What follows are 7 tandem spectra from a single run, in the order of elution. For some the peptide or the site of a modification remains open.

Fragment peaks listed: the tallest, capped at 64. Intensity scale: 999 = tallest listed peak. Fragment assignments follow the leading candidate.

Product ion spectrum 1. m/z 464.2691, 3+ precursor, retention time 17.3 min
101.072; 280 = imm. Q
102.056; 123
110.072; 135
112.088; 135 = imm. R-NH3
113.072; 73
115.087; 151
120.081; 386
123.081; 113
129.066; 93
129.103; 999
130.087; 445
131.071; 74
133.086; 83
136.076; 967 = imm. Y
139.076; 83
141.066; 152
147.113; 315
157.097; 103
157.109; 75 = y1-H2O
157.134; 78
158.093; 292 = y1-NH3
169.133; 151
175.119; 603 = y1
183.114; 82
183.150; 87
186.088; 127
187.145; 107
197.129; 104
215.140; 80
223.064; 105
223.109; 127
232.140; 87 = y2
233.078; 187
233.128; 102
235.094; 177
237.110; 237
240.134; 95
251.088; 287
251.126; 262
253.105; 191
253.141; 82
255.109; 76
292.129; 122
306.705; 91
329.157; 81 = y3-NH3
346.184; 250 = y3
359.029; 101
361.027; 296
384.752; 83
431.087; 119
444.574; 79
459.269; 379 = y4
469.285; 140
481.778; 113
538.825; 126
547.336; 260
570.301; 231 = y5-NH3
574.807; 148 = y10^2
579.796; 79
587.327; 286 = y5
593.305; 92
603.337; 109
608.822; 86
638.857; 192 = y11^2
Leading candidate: LKTLSPYQLNGR picked at isotope +1, 0.99
Modifications: none
Elemental formula: C62H104N18O18

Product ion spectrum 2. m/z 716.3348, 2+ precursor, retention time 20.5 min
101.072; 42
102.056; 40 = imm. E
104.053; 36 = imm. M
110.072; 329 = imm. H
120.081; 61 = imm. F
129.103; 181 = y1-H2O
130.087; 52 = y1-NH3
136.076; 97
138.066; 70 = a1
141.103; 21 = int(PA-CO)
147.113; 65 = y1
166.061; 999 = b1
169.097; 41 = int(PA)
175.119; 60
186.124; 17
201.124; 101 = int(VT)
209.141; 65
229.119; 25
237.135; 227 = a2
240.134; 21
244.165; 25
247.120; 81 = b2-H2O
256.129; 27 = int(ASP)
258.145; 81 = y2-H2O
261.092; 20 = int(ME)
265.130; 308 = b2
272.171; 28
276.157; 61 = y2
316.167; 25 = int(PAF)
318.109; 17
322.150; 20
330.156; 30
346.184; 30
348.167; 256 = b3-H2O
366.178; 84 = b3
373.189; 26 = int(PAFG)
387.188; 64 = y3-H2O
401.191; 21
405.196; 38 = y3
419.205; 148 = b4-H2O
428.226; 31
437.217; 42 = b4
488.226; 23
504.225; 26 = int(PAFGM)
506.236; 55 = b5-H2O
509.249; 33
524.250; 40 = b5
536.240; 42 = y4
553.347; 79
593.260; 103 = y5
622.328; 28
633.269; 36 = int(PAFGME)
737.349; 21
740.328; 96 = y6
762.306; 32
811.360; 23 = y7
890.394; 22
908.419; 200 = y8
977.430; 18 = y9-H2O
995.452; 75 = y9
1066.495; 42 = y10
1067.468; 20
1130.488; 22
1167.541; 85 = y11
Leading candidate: [Formyl]-HVTASPAFGMEEK, 0.90
Modifications: formylation on the N-terminus
Elemental formula: C62H94N16O21S

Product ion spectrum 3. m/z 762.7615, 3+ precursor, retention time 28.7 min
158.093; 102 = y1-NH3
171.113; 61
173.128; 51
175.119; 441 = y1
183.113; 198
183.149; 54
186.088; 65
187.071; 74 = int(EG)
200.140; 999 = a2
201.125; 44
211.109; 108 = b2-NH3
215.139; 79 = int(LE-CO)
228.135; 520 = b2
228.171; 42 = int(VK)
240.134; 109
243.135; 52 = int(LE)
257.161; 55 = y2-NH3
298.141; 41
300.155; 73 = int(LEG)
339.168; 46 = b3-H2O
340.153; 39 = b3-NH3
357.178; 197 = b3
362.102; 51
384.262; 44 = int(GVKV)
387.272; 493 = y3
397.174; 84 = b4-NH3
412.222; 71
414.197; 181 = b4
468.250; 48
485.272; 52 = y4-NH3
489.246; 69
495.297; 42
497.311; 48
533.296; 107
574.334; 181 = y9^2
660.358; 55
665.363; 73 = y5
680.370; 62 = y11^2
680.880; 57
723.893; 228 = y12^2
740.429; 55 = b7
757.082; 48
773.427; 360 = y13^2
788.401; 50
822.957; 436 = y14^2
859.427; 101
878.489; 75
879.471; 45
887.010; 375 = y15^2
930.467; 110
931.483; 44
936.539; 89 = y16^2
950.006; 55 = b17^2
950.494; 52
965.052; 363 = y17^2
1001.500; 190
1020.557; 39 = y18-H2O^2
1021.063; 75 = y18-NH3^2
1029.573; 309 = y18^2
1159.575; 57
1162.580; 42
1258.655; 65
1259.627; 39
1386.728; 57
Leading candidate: NLEGVKVVSPDRLNVYDIVR picked at isotope +1, 0.99
Modifications: none
Elemental formula: C101H169N29O31

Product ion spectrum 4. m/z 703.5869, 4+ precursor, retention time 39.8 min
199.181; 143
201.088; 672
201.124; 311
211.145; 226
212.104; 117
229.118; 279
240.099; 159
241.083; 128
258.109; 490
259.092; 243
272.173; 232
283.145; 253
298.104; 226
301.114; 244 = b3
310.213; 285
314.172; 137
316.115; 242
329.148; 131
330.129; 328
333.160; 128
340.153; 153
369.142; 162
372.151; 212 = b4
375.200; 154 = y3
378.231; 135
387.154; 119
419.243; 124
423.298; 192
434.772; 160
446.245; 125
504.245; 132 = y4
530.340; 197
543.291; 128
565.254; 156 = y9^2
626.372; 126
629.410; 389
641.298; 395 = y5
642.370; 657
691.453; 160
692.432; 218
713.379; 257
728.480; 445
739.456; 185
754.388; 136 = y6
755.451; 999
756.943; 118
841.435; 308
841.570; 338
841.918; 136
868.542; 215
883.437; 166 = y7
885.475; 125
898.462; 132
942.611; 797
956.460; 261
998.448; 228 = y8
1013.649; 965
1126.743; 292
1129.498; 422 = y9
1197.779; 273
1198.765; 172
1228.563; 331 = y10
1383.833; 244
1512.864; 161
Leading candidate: DGQALQNWLDAEQIVMDEIHEARE picked at isotope +1, 0.85
Modifications: none
Elemental formula: C119H184N34O43S

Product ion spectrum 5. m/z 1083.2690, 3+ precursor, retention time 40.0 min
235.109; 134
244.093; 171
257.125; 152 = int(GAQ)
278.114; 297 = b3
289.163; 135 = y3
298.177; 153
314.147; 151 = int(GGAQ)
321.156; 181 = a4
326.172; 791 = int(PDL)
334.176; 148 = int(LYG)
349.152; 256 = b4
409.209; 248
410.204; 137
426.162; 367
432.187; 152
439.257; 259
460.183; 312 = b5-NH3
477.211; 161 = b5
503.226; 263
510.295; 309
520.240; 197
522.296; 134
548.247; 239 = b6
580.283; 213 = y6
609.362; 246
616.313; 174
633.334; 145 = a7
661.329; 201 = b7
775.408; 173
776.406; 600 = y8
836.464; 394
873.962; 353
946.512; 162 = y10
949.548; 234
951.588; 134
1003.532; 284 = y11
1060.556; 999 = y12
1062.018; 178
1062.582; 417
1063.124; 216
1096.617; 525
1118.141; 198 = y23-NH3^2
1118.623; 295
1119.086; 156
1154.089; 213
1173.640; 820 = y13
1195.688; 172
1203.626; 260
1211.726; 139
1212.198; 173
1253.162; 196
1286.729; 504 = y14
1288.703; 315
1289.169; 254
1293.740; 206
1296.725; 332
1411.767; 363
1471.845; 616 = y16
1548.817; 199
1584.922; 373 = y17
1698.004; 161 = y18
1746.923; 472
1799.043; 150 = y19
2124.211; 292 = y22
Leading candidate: YGGAQALYGIQPDLTILGKIIGGGLPVGAYGGR picked at isotope +2, 0.80; else YGGAQALYGIQ[Deamidated]PDLTILGKIIGGGLPVGAYGGR picked at isotope +1, 0.15
A deamidated peptide is hard to tell from a heavier isotope of the unmodified one.

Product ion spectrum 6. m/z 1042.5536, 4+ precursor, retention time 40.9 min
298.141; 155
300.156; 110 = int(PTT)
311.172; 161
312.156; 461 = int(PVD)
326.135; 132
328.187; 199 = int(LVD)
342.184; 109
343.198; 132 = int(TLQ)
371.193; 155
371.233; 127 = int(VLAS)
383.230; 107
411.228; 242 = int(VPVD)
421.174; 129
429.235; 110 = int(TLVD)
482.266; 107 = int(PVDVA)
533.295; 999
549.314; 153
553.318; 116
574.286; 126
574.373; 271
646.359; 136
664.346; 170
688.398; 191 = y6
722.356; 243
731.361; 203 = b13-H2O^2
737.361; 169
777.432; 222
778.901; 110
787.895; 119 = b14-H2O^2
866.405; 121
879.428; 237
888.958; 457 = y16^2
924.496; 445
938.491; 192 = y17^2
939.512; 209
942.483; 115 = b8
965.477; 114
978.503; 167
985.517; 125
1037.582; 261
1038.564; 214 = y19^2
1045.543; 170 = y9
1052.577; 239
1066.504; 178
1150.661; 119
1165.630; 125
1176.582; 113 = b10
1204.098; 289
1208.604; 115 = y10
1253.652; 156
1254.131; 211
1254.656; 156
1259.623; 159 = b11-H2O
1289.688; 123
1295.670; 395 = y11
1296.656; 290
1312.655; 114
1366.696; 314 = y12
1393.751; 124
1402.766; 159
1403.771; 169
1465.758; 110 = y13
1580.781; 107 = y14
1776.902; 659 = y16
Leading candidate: LYTLQDHASFTTTLVDVLASLVPVDVASYDELNPTTKK picked at isotope +2, 0.90
Modifications: none
Elemental formula: C188H298N44O62

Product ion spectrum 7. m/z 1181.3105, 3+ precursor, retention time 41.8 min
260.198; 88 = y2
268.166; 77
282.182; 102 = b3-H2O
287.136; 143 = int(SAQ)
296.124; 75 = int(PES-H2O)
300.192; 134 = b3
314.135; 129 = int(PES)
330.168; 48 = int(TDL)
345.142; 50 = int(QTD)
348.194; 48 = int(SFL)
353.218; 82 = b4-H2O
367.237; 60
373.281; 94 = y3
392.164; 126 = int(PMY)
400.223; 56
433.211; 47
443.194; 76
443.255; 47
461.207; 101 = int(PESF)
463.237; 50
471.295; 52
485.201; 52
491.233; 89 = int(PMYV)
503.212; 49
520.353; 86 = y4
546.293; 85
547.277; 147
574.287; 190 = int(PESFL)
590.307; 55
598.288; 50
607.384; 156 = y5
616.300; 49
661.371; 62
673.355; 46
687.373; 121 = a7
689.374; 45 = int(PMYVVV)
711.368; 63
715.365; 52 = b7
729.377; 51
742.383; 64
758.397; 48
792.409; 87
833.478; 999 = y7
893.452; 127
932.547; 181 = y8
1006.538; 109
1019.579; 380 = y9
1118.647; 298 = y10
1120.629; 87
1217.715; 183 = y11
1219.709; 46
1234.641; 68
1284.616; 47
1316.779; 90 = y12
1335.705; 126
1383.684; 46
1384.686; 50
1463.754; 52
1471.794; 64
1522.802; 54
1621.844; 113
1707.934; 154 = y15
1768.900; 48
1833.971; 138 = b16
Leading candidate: LVSAQTDLLTMIYRIDPMYVVVSVPESFLLK picked at isotope +1, 0.90
Modifications: none
Elemental formula: C164H266N36O46S2

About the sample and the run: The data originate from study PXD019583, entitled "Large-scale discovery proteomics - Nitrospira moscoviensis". organism=Nitrospira moscoviensis. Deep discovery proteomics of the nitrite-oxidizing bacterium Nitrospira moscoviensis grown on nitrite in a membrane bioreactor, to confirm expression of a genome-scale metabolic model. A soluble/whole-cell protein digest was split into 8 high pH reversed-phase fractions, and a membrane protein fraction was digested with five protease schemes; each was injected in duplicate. Recorded for this sample: strain: M-1; genome: NZ_CP011801.1; material: cells; medium: NOB mineral salts medium with nitrite; setting: membrane bioreactor, steady state; extract: membrane protein fraction (DDM solubilised). Digestion was done with trypsin. Instrument for these spectra: Q Exactive.